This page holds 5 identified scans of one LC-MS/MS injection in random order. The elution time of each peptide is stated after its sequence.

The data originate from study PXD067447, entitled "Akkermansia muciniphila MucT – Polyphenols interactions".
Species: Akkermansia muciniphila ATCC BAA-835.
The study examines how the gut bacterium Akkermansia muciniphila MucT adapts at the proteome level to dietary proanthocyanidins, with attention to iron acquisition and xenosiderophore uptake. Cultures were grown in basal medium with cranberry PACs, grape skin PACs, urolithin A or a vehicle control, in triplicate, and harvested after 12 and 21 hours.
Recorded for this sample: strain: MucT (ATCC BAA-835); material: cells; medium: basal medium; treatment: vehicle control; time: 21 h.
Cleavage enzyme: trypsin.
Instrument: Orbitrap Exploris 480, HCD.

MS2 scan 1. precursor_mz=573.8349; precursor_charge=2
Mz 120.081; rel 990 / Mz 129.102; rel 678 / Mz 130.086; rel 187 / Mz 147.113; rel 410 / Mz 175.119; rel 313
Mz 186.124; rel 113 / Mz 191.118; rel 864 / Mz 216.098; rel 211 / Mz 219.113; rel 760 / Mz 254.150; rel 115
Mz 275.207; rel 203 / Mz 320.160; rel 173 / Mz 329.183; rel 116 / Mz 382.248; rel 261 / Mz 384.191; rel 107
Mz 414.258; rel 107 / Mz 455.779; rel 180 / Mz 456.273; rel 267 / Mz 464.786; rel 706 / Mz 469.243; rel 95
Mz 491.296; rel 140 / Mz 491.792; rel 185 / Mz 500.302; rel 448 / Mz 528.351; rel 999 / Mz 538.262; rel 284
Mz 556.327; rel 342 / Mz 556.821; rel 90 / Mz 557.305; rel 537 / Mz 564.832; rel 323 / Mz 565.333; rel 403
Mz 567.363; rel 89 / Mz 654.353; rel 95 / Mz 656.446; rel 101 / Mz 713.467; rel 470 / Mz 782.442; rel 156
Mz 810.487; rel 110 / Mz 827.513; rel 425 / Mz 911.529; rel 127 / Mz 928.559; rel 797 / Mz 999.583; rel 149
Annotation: 147.113 -> y1 +K | 275.207 -> y2 +K | 528.351 -> y5 +PGV | 656.446 -> y6 +K | 713.467 -> y7 +G | 827.513 -> y8 +N | 414.258 -> y8++ | 928.559 -> y9 +T | 464.786 -> y9++ | 500.302 -> y10++ +A | 219.113 -> b2 +FA | 320.160 -> b3 +T | 129.102 -> y1-H2O | 130.086 -> y1-NH3 | 810.487 -> y8-NH3 | 911.529 -> y9-NH3 | 455.779 -> y9-H2O++ | 456.273 -> y9-NH3++ | 491.296 -> y10-H2O++ | 491.792 -> y10-NH3++ | 191.118 -> a2 | 564.832 -> parent-H2O++ | 186.124 -> int(GK) | 216.098 -> int(TN) | 254.150 -> int(PGV) | 382.248 -> int(KPGV) | 120.081 -> imm F | 565.333 -> parent-H2O++ M+1
Best hit: FATNGKPGVKK [confident, 99%]
Recorded at 7.4 min

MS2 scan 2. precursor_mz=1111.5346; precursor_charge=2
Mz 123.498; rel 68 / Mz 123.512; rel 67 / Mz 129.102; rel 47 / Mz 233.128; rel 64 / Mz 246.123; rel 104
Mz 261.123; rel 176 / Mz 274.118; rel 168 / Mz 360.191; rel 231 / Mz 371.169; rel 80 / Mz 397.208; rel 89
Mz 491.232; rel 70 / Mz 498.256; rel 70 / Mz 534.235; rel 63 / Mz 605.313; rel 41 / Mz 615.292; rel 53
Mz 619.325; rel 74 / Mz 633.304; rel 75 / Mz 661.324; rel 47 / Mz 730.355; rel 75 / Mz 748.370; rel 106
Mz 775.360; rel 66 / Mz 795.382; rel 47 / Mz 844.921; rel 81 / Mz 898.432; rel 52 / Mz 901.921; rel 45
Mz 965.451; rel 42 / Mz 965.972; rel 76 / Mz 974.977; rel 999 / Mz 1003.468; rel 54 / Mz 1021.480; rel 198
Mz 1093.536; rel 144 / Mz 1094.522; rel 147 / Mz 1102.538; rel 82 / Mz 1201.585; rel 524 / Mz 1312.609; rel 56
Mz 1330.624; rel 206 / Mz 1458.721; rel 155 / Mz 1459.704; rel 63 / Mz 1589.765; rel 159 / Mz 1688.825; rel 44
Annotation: 397.208 -> y3 +SYK | 498.256 -> y4 +T | 661.324 -> y5 +Y | 775.360 -> y6 +N | 1201.585 -> y10 | 1330.624 -> y11 +E | 1458.721 -> y12 +K | 1589.765 -> y13 +M | 795.382 -> y13++ | 1688.825 -> y14 +V | 844.921 -> y14++ | 974.977 -> y16++ +PY | 274.118 -> b2 +SW | 371.169 -> b3 +P | 534.235 -> b4 +Y | 633.304 -> b5 +V | 1021.480 -> b8 +MKE | 129.102 -> y1-H2O | 1312.609 -> y11-H2O | 965.972 -> y16-H2O++ | 615.292 -> b5-H2O | 1003.468 -> b8-H2O | 246.123 -> a2 | 1102.538 -> parent-H2O++ | 233.128 -> int(PY-CO) | 261.123 -> int(PY) | 360.191 -> int(PYV) | 491.232 -> int(PYVM) | 619.325 -> int(PYVMK) | 748.370 -> int(PYVMKE)
Best hit: SWPYVMKEPSNKNYTSYK [confident, 99%]
Recorded at 24.4 min

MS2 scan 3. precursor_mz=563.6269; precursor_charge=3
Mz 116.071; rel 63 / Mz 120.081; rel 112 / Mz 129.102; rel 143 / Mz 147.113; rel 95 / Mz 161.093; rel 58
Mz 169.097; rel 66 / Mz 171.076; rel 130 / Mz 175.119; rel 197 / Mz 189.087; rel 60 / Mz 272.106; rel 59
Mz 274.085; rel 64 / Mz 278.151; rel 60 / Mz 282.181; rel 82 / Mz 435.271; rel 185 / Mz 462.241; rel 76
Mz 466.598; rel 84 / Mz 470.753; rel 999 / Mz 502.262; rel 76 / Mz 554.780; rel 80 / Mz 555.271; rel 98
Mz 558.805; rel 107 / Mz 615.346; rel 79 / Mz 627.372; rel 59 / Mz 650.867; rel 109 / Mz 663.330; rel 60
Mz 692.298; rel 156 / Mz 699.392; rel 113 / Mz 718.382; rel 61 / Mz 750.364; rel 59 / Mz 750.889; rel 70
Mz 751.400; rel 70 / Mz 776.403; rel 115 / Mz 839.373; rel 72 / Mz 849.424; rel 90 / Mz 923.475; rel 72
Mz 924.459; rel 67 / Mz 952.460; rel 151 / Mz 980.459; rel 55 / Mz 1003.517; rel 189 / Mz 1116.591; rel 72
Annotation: 147.113 -> y1 +K | 718.382 -> y7 | 1003.517 -> y10 +GLD | 502.262 -> y10++ | 1116.591 -> y11 +I | 558.805 -> y11++ | 615.346 -> y12++ +L | 650.867 -> y13++ +A | 699.392 -> y14++ +P | 466.598 -> y14+++ | 750.889 -> y15++ +C | 189.087 -> b2 +ST | 129.102 -> y1-H2O | 171.076 -> b2-H2O | 274.085 -> b3-H2O | 663.330 -> b14-NH3++ | 161.093 -> a2 | 272.106 -> int(CPA) | 282.181 -> int(PAL)
Best hit: STCPALIGLDGARSEAK [confident, 99%]
Recorded at 25.9 min

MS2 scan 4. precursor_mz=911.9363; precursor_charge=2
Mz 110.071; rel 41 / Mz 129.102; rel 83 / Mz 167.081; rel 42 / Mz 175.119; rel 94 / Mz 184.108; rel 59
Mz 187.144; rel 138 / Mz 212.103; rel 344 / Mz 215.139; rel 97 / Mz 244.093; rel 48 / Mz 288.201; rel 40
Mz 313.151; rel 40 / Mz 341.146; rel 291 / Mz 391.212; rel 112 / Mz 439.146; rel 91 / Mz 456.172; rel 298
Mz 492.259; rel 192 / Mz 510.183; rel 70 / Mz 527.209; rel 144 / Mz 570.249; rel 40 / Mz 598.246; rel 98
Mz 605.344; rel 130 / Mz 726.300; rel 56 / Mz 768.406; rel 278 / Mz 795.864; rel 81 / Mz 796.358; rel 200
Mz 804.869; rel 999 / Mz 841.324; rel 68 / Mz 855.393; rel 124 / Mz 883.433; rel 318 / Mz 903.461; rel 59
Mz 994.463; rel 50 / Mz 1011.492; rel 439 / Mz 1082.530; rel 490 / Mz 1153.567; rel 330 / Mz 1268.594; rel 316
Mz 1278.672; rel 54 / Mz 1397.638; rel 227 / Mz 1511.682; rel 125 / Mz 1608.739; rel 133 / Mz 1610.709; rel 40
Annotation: 175.119 -> y1 +R | 288.201 -> y2 +L | 391.212 -> y3 +C | 492.259 -> y4 +T | 605.344 -> y5 +L | 768.406 -> y6 +Y | 883.433 -> y7 +D | 1011.492 -> y8 +Q | 1082.530 -> y9 +A | 1153.567 -> y10 +A | 1268.594 -> y11 +D | 1397.638 -> y12 +E | 1511.682 -> y13 +N | 1608.739 -> y14 +P | 804.869 -> y14++ | 855.393 -> y15++ +T | 215.139 -> b2 +IT | 994.463 -> y8-NH3 | 795.864 -> y14-H2O++ | 796.358 -> y14-NH3++ | 187.144 -> a2 | 184.108 -> int(PN-CO) | 212.103 -> int(PN) | 244.093 -> int(NE) | 313.151 -> int(TPN) | 341.146 -> int(PNE) | 456.172 -> int(PNED) | 527.209 -> int(PNEDA) | 598.246 -> int(PNEDAA)
Best hit: ITPNEDAAQDYLTCLR [confident, 99%]
Recorded at 35.1 min

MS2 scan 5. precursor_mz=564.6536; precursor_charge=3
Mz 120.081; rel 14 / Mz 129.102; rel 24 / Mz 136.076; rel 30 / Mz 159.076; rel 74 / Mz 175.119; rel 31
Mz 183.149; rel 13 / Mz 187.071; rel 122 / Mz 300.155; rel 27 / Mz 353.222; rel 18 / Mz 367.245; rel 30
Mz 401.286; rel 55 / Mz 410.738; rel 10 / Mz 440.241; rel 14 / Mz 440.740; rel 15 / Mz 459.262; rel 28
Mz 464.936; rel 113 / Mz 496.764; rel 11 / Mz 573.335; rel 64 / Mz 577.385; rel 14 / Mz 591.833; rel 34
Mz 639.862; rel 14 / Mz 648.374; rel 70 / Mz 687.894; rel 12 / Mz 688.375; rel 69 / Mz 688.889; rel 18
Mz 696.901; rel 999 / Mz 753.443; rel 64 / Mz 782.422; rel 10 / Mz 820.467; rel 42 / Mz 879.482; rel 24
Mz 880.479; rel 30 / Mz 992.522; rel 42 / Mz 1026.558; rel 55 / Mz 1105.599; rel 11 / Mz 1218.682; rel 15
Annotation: 175.119 -> y1 +R | 401.286 -> y3 +LI | 573.335 -> y5 +GD | 1026.558 -> y9 | 591.833 -> y10++ +R | 648.374 -> y11++ +L | 696.901 -> y12++ +P | 464.936 -> y12+++ | 753.443 -> y13++ +L | 187.071 -> b2 +DA | 300.155 -> b3 +L | 639.862 -> y11-NH3++ | 687.894 -> y12-H2O++ | 159.076 -> a2 | 367.245 -> int(PLR) | 577.385 -> int(PLRPL)
Best hit: DALPLRPLQDGDLIR [confident, 99%]
Recorded at 32.3 min